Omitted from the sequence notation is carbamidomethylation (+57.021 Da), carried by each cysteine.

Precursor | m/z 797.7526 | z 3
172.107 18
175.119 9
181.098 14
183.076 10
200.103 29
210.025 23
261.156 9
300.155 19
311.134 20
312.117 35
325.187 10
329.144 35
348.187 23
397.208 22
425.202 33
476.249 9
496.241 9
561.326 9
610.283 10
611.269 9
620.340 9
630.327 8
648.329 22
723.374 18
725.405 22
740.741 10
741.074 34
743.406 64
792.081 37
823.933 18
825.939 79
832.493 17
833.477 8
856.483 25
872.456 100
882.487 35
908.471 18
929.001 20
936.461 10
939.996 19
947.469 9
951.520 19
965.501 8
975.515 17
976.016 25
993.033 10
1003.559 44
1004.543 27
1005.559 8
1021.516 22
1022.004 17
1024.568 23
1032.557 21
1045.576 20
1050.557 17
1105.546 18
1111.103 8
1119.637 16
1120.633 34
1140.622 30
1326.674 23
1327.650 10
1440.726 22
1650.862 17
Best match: QAELADLPLNWHFIGPIQSNK
Chance of being right: 99%
Mods: none | Monoisotopic mass: 2390.2383 Da | Intensity explained: 59% | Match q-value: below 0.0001 | Protein: Pyridoxal phosphate homeostasis protein (PA0394, P24562) | Measured neutral mass: 2390.236 Da
Identified fragments:
172.107 18 a2+
175.119 9 unassigned
181.098 14 unassigned
183.076 10 b2-NH3+
200.103 29 b2+
210.025 23 unassigned
261.156 9 y2+
300.155 19 LAD internal
311.134 20 b3-H2O+
312.117 35 b3-NH3+
325.187 10 PLN internal
329.144 35 b3+
348.187 23 y3+
397.208 22 ADLP internal
425.202 33 b4-NH3+
476.249 9 y4+
496.241 9 b5-NH3+
561.326 9 unassigned
610.283 10 b6-H2O+
611.269 9 b6-NH3+
620.340 9 unassigned
630.327 8 unassigned
648.329 22 PLNWH internal
723.374 18 b7-H2O+
725.405 22 y7-H2O+
740.741 10 unassigned
741.074 34 unassigned
743.406 64 y7+
792.081 37 parent-NH3+++
823.933 18 unassigned
825.939 79 y14++
832.493 17 unassigned
833.477 8 unassigned
856.483 25 y8+
872.456 100 unassigned
882.487 35 y15++
908.471 18 unassigned
929.001 20 unassigned
936.461 10 unassigned
939.996 19 y16++
947.469 9 unassigned
951.520 19 b9+
965.501 8 unassigned
975.515 17 y17++
976.016 25 y17++ M+1
993.033 10 unassigned
1003.559 44 y9+
1004.543 27 unassigned
1005.559 8 unassigned
1021.516 22 unassigned
1022.004 17 unassigned
1024.568 23 unassigned
1032.557 21 unassigned
1045.576 20 unassigned
1050.557 17 unassigned
1105.546 18 unassigned
1111.103 8 unassigned
1119.637 16 unassigned
1120.633 34 unassigned
1140.622 30 y10+
1326.674 23 y11+
1327.650 10 unassigned
1440.726 22 y12+
1650.862 17 y14+

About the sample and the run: Biological source: Pseudomonas aeruginosa PAO1. Digestion of the proteins employed trypsin. Run on Q Exactive.